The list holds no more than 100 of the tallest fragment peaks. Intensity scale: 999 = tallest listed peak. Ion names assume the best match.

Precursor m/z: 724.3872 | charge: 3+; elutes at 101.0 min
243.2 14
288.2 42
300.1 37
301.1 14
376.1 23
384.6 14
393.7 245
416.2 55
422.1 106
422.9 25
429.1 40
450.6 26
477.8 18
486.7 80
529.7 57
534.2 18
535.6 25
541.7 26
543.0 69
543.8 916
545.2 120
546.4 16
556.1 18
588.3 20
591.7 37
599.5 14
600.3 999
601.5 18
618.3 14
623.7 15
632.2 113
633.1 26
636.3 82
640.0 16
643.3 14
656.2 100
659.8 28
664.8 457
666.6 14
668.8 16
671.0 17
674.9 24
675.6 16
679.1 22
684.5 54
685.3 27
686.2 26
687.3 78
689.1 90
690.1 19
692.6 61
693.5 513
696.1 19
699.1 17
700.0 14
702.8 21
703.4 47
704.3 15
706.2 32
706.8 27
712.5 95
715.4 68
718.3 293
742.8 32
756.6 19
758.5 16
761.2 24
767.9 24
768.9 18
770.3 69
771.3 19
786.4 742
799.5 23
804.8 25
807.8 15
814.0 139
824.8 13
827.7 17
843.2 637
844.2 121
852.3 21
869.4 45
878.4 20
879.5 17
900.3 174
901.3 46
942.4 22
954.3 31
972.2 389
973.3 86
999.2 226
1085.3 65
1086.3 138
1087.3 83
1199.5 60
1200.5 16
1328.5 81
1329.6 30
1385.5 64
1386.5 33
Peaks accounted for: 288.2 = y2, 416.2 = y3, 545.2 = y4, 632.2 = y5, 689.1 = y6, 843.2 = y8, 422.1 = y8(2+), 972.2 = y9, 486.7 = y9(2+), 1085.3 = y10, 636.3 = y11(2+), 742.8 = y13(2+), 588.3 = b3, 687.3 = b4, 900.3 = b6, 1086.3 = b7, 1199.5 = b8, 600.3 = b8(2+), 1328.5 = b9, 664.8 = b9(2+), 770.3 = b12(2+), 814.0 = b13(2+), 878.4 = b14(2+), 942.4 = b15(2+), 999.2 = b16(2+), 954.3 = y9-18, 761.2 = b12-18(2+), 393.7 = y7(2+) or b5(2+), 656.2 = b9-18(2+) or b9-17(2+), 693.5 = y12(2+) or b10(2+), 786.4 = b5 or y7, 718.3 = parent-18(3+), 546.4 = y4 isotope, 633.1 = y5 isotope, 690.1 = y6 isotope, 844.2 = y8 isotope, 901.3 = b6 isotope, 973.3 = y9 isotope, 1087.3 = b7 isotope, 1200.5 = b8 isotope, 1329.6 = b9 isotope
What it could be:
#1 [TMT6plex]-VMQVVNWLEGPGSEQLR | 99%
Formula: C93[13C]4H156N25[15N]O28S
Calculated monoisotopic mass: 2170.1408 Da
Mass error: -0.5 ppm
Bond coverage: 12 of 16
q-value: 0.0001
Observed mass: 2170.140 Da

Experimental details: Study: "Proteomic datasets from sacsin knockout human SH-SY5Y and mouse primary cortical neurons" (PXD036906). The sample originates from Mus musculus. Proteins were digested with trypsin. Spectra were acquired by CID fragmentation. Fragments were measured at unit resolution, so match them within 0.5 m/z.